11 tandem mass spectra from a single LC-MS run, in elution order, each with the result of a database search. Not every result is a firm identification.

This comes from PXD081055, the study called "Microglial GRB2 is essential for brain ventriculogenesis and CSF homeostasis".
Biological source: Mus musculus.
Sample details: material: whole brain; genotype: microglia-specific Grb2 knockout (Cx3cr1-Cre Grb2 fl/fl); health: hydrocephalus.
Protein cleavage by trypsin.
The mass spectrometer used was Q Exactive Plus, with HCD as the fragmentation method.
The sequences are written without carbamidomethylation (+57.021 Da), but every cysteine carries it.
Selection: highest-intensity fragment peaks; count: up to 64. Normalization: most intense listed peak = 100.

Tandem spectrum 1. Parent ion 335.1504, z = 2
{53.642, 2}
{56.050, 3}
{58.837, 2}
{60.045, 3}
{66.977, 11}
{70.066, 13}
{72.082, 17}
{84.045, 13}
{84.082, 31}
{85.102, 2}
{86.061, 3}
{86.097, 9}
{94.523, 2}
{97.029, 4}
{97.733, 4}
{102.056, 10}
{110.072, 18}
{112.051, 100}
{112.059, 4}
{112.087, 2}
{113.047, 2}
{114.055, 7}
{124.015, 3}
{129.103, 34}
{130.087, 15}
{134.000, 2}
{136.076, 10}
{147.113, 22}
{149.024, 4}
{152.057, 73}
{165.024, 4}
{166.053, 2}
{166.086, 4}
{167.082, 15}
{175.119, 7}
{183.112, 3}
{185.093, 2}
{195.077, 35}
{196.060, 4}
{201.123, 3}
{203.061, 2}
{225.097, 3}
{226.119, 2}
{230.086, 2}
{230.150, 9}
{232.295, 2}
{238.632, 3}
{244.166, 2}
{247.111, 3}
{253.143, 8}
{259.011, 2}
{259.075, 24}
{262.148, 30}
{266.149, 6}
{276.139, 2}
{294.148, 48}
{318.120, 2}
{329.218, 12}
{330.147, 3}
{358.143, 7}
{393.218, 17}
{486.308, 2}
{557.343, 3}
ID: no confident match

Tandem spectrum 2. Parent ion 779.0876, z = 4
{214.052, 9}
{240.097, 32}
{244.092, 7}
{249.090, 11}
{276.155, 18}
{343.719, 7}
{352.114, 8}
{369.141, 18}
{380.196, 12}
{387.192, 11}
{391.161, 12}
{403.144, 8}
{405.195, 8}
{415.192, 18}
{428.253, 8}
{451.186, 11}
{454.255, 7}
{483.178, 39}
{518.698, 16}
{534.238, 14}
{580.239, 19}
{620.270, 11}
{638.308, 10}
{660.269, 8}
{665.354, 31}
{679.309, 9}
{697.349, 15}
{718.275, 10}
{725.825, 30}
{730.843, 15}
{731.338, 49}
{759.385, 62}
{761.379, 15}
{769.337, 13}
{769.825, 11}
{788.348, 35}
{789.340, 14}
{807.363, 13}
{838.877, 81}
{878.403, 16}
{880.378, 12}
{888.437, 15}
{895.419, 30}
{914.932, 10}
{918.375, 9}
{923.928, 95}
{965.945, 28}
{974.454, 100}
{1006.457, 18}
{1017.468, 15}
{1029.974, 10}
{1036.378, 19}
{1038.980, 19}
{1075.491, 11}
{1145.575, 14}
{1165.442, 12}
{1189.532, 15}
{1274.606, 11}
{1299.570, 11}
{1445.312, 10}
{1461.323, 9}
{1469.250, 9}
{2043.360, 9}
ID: unknown

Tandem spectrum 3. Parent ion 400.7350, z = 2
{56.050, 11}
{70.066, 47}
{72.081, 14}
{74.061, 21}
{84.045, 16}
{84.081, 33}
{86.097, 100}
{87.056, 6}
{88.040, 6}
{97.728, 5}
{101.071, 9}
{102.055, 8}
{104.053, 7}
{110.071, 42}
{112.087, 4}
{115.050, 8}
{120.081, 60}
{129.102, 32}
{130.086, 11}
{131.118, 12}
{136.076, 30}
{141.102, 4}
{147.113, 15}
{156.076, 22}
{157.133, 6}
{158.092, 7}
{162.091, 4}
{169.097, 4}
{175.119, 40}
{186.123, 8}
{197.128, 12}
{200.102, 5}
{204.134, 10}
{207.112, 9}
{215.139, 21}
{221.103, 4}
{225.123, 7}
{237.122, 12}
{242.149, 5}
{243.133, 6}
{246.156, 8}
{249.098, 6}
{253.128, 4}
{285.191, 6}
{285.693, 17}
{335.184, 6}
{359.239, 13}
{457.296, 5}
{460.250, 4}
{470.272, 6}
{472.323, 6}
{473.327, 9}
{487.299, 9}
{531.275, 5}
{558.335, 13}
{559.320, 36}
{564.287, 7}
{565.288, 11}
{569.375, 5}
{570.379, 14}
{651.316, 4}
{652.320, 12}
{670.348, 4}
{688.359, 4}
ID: ELAQLAR, 0.80
Ions assigned: Imm-L/I at 86.097, y1 at 175.119, a2 at 215.139, Imm-E-H2O at 84.045, y5 at 558.335, y3 at 359.239, Imm-Q at 101.071, y4 at 487.299, y2 at 246.156, a1 at 102.055, b2-H2O at 225.123, y1-NH3 at 158.092, y4-NH3 at 470.272, b2 at 243.133, Imm-R-NH3 at 112.087

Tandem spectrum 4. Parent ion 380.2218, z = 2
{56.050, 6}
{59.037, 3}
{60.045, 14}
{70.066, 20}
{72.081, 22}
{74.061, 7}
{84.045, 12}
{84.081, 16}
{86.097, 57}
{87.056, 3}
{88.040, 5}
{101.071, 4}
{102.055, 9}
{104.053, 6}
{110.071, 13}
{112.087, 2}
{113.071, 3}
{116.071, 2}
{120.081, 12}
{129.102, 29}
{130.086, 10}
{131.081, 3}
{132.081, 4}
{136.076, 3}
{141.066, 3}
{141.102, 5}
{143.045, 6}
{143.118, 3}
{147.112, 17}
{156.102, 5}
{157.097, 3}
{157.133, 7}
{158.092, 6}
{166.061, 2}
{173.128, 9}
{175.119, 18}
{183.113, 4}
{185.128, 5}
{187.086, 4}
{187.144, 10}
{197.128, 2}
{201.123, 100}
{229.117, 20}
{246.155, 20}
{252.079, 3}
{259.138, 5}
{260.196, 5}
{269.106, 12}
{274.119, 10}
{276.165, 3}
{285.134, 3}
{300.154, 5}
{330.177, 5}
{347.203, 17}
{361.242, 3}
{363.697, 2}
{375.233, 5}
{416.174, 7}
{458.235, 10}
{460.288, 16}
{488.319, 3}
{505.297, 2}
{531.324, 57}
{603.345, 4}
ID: DIAIATR, 0.75
Ions assigned: a2 at 201.123, Imm-L/I at 86.097, y5 at 531.324, b2 at 229.117, y1 at 175.119, y3 at 347.203, y4 at 460.288, IA-CO internal at 157.133, Imm-T at 74.061, y1-NH3 at 158.092, y3-NH3 at 330.177, b3 at 300.154, a1 at 88.040, y2-NH3 at 259.138, IA internal at 185.128, y2 at 276.165, Imm-R-NH3 at 112.087

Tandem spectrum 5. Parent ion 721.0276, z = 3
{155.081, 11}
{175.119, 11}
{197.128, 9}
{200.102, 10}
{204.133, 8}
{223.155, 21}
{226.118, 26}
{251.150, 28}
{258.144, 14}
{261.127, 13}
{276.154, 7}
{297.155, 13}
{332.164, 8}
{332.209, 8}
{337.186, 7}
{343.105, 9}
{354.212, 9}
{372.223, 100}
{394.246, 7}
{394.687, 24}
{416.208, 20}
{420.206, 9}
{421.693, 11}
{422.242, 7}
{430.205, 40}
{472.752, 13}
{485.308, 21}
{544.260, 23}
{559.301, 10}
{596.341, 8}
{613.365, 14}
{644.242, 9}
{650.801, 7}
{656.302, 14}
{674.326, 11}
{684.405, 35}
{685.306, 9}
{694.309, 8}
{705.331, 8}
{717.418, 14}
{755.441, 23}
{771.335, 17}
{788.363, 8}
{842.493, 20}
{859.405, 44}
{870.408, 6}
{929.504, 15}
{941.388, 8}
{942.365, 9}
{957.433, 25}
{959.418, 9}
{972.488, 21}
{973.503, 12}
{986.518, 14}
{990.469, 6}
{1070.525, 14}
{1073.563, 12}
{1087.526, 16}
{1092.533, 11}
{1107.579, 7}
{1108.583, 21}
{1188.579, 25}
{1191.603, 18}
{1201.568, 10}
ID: no reliable match

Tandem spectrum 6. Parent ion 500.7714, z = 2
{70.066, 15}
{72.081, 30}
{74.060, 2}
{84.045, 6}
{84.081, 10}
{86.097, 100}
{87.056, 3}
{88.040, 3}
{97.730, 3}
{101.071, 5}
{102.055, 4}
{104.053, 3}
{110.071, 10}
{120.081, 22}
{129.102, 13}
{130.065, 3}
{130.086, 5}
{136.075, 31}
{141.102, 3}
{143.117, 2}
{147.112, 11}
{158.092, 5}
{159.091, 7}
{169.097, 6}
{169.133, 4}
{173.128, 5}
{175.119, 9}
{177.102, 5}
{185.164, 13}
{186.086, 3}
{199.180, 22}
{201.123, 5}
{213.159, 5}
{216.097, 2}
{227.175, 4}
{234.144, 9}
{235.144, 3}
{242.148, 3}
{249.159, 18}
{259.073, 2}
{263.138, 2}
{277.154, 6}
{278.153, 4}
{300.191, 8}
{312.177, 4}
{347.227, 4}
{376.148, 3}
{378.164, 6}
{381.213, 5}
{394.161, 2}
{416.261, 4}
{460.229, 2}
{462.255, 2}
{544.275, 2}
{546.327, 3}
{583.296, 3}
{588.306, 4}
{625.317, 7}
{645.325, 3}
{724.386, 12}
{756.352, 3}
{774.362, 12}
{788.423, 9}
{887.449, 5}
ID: LYVYDLSK, 0.98
Chemical formula: C48H73N9O14
Ions assigned: Imm-L/I at 86.097, Imm-Y at 136.075, Imm-V at 72.081, a2 at 249.159, y1-H2O at 129.102, y6 at 724.386, y1 at 147.112, Imm-K-NH3 at 84.081, y2 at 234.144, y5 at 625.317, b2 at 277.154, VYD internal at 378.164, LS-CO internal at 173.128, y7 at 887.449, y1-NH3 at 130.086, LS internal at 201.123, y3 at 347.227, YV-CO internal at 235.144, Imm-D at 88.040, y4 at 462.255, YV internal at 263.138
Probable second peptide in the scan: LIETYFSK (2+), giving b2 at 227.175, y3 at 381.213, y4 at 544.275, y5 at 645.325, y6 at 774.362

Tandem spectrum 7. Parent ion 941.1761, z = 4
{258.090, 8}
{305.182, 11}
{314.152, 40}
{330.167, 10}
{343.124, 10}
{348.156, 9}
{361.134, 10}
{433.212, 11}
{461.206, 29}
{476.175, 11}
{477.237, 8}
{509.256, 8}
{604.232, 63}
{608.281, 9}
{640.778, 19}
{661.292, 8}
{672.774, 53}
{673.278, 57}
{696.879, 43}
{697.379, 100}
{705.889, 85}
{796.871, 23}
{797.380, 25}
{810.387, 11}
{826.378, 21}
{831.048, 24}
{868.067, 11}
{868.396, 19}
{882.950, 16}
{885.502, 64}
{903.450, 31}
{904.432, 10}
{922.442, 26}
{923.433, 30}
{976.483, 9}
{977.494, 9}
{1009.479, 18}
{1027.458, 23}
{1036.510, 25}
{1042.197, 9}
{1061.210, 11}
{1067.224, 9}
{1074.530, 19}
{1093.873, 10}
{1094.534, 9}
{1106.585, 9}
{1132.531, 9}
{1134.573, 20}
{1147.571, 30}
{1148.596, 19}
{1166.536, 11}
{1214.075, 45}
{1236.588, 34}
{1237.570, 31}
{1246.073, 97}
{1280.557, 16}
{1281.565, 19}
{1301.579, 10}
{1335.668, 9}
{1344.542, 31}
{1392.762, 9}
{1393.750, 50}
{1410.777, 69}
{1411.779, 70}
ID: unknown

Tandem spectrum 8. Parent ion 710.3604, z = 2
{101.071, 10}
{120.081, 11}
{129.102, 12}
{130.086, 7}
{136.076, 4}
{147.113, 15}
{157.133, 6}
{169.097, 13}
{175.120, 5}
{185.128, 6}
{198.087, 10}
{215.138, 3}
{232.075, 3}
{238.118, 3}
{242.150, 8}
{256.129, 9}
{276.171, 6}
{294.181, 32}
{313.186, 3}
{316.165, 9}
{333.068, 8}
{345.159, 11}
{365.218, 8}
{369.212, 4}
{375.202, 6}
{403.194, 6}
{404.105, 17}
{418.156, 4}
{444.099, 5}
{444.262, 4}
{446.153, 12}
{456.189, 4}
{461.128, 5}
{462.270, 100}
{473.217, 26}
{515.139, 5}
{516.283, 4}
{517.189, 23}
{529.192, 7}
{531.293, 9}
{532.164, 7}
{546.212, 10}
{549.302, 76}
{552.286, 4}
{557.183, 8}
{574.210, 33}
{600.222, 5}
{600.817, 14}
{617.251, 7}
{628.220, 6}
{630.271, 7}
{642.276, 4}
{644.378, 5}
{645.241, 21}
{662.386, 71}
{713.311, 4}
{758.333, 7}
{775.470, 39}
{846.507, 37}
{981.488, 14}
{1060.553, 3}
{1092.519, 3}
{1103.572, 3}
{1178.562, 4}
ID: no reliable match

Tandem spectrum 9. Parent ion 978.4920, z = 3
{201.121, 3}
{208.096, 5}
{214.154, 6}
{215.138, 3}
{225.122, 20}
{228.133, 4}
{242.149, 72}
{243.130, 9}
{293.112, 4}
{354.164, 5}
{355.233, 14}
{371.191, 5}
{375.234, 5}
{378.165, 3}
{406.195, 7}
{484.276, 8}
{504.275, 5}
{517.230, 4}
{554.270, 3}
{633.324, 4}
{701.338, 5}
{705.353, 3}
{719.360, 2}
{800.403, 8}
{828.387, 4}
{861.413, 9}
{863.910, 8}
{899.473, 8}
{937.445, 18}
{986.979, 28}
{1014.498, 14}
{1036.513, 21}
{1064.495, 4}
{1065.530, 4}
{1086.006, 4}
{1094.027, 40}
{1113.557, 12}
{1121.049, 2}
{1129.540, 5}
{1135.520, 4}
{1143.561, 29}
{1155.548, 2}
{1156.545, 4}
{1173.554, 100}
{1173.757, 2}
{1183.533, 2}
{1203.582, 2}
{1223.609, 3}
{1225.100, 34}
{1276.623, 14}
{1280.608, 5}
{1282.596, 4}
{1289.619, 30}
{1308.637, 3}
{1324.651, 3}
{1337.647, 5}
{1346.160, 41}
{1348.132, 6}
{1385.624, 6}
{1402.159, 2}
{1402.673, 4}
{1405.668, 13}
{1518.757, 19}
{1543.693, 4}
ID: no reliable match

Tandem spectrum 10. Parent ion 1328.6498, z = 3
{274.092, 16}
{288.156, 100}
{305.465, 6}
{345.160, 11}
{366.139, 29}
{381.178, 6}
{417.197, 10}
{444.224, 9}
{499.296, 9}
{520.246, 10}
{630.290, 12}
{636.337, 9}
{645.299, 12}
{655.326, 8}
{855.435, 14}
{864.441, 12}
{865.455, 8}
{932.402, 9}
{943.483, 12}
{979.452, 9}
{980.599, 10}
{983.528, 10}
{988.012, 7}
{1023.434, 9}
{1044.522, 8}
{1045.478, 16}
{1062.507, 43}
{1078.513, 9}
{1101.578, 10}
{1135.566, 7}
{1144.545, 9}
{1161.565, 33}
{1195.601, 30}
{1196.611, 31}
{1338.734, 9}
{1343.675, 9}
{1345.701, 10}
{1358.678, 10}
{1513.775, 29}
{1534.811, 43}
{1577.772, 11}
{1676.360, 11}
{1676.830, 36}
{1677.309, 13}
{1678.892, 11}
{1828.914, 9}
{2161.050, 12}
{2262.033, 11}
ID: no reliable match

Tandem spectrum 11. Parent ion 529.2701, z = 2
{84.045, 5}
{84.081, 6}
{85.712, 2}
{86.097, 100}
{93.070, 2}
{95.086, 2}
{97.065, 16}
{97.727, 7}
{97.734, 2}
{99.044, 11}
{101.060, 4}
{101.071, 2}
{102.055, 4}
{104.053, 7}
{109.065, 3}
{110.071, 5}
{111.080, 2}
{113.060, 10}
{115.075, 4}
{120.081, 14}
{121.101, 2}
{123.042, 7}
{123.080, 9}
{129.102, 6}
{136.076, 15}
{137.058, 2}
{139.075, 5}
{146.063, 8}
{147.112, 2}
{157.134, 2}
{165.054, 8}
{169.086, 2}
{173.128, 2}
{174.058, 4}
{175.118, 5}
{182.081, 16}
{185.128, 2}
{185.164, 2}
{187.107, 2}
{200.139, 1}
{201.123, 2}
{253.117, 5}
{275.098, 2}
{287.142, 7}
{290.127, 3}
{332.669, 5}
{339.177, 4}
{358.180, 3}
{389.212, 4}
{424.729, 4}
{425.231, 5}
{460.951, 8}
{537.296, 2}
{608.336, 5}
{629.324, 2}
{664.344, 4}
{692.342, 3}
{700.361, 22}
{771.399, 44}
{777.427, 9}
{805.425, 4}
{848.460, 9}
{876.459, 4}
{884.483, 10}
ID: no reliable match